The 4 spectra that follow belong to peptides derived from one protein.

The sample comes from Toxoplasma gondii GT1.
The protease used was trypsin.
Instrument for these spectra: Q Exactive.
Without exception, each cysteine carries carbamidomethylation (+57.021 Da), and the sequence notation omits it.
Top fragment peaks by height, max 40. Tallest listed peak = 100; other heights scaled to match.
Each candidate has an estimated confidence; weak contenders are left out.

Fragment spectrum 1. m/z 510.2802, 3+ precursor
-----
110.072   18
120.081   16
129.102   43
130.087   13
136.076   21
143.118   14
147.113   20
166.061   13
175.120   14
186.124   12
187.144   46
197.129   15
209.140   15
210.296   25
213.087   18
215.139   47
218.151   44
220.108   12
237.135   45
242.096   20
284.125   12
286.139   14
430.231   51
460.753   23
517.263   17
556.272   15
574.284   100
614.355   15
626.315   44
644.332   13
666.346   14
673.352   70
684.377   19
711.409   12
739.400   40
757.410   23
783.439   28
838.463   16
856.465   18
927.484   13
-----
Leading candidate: ELTGKDIVVGSPDAK - 0.99
Labelled peaks:
574.28 → y6
673.35 → y7
430.23 → y4
215.14 → a2
626.32 → b6-H2O
218.15 → y2
129.10 → y1-H2O
739.40 → b7-H2O
757.41 → b7
147.11 → y1
213.09 → int PD
517.26 → y5
838.46 → b8-H2O
556.27 → y6-H2O
644.33 → b6
130.09 → y1-NH3
284.13 → int PDA
186.12 → int GK

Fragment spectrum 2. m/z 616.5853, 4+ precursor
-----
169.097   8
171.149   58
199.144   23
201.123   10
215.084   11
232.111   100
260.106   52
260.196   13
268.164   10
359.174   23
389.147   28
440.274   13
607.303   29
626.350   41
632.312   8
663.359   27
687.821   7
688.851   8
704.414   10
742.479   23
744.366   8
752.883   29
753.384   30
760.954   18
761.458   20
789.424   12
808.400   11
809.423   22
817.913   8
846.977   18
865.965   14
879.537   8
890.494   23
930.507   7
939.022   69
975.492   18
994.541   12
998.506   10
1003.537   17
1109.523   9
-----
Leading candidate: VVCVEPSGDLGRFPAHGALQLLK - 0.99
Labelled peaks:
232.11 → int VC-CO
939.02 → y18++
171.15 → a2
260.11 → int VC
626.35 → y18+++
389.15 → int CVE
742.48 → y7
359.17 → b3
890.49 → y17++
199.14 → b2
761.46 → y14++ M+1
760.95 → y14++
846.98 → y16++
1003.54 → y19++
440.27 → y8++
260.20 → y2
994.54 → y19-H2O++
704.41 → y13++
879.54 → y8
169.10 → int PA
930.51 → y18-NH3++

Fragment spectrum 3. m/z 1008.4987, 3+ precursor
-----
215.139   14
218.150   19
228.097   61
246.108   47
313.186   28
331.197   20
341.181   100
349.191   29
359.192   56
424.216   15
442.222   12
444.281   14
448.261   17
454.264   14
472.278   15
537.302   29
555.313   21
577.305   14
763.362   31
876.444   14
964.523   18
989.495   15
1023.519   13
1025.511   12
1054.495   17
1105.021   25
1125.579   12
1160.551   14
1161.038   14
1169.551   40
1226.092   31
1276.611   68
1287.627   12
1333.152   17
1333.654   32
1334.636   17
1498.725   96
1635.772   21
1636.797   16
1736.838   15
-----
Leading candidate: SASLITLECALQTHPNYTFIGEEVMAK - 0.99
Labelled peaks:
341.18 → b4-H2O
1498.73 → y13
1276.61 → y22++
228.10 → b3-H2O
359.19 → b4
246.11 → b3
1169.55 → y20++
1333.65 → y23++ M+1
763.36 → y7
1226.09 → y21++
349.19 → y3
313.19 → int ALQ
1105.02 → y19++
555.31 → b6-H2O
1635.77 → y14
331.20 → a4
218.15 → y2
448.26 → y4
1333.15 → y23++
989.50 → y17++
472.28 → b5
1736.84 → b16
1161.04 → y20-NH3++
215.14 → int IT
454.26 → b5-H2O
876.44 → y8
444.28 → a5
577.31 → y5
1160.55 → y20-H2O++
1023.52 → y9
1287.63 → y11

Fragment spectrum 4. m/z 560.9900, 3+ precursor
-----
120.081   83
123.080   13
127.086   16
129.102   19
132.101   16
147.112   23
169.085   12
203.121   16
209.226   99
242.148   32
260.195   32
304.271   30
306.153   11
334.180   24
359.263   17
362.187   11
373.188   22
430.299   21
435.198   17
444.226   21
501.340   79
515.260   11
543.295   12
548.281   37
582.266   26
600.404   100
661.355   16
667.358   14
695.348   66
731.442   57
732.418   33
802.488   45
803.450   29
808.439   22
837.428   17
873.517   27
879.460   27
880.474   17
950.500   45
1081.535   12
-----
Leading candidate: FPAHELIAAMVAAVLK - 0.99
Labelled peaks:
600.40 → y6
120.08 → F immonium
501.34 → y5
695.35 → b6
731.44 → y7
950.50 → b9
802.49 → y8
548.28 → int PAHEL
260.20 → y2
242.15 → int VAA
879.46 → b8
873.52 → y9
582.27 → b5
147.11 → y1
373.19 → int AAMV
808.44 → b7
430.30 → y4
129.10 → y1-H2O
435.20 → int PAHE
359.26 → y3
1081.54 → b10
306.15 → int PAH

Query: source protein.
Pyrophosphate--fructose 6-phosphate 1-phosphotransferase (TGGT1_226960, A0A125YKV5).

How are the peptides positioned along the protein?
SASLITLECALQTHPNYTFIGEEVMAK (312-338), VVCVEPSGDLGRFPAHGALQLLK (798-820), ELTGKDIVVGSPDAK (821-835), FPAHELIAAMVAAVLK (1026-1041).

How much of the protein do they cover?
Together they cover 81 out of 1225 residues (7%).